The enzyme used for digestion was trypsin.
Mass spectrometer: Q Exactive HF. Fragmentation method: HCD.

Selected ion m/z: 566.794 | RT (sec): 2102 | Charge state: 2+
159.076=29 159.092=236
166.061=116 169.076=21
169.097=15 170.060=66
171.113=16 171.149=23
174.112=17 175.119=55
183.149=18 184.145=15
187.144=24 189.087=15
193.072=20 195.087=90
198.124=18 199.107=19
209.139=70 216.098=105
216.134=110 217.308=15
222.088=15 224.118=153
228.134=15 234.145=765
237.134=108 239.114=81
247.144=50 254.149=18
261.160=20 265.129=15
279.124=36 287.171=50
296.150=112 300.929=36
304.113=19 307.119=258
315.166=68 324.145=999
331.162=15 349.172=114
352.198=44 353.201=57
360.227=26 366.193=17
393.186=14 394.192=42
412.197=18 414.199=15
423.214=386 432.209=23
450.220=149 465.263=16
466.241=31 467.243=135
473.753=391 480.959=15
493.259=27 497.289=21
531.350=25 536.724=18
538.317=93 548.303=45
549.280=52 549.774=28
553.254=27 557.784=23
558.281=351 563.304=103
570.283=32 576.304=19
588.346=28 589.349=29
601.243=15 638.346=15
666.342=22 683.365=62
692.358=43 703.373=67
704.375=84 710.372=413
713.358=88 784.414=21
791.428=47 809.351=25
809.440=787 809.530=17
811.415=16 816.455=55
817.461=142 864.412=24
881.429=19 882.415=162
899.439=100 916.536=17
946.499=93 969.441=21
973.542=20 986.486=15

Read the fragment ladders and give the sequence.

Neutral mass 1131.573 Da (precursor m/z 566.794, 2+).

y fragments, read from the C-terminus, starting with one water and one proton (19.018):
y2 234.145: +215.127 = tentatively K + S, order unknown
y3 349.172: +115.027 = D
y4 450.220: +101.048 = T
y5 563.304: +113.084 = L/I
y6 710.372: +147.068 = F
y7 809.440: +99.068 = V
y8 946.499: +137.059 = H
The whole peptide (MH+) lies 186.08 above the last y ion, matching W

b ladder, starting at 1.007 for a proton, read from the N-terminus:
b2 324.145: +323.138 = tentatively H + W, order unknown
b3 423.214: +99.069 = V
b4 570.283: +147.069 = F
b5 683.365: +113.082 = L/I
b6 784.414: +101.049 = T
b7 899.439: +115.025 = D
From the last b ion to the whole peptide (MH+, less water): 215.13 = tentatively K + S, order unknown

What the steps support is WHVFLTD[215.127]; they leave the rest open. L stands for leucine or isoleucine, which have the same mass.

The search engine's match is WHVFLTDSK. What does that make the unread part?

215.127 Da is SK, whose residues add up to 215.127.
Whole peptide: calculated 1131.571 Da, measured 1131.573.

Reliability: 99%
Interpreted peaks: 234.145 is y_2 +SK | 349.172 is y_3 +D | 450.220 is y_4 +T | 563.304 is y_5 +L | 710.372 is y_6 +F | 809.440 is y_7 +V | 946.499 is y_8 +H | 473.753 is y_8 2+ | 324.145 is b_2 +WH | 423.214 is b_3 +V | 570.283 is b_4 +F | 683.365 is b_5 +L | 784.414 is b_6 +T | 899.439 is b_7 +D | 216.134 is y_2-H2O | 331.162 is y_3-H2O | 432.209 is y_4-H2O | 692.358 is y_6-H2O | 791.428 is y_7-H2O | 881.429 is b_7-H2O | 296.150 is a_2 | 557.784 is p-H2O 2+ | 558.281 is p-NH3 2+ | 209.139 is HV-CO internal | 237.134 is HV internal | 247.144 is VF internal | 261.160 is FL internal | 304.113 is TDS internal | 360.227 is VFL internal | 497.289 is HVFL internal | 159.092 is imm W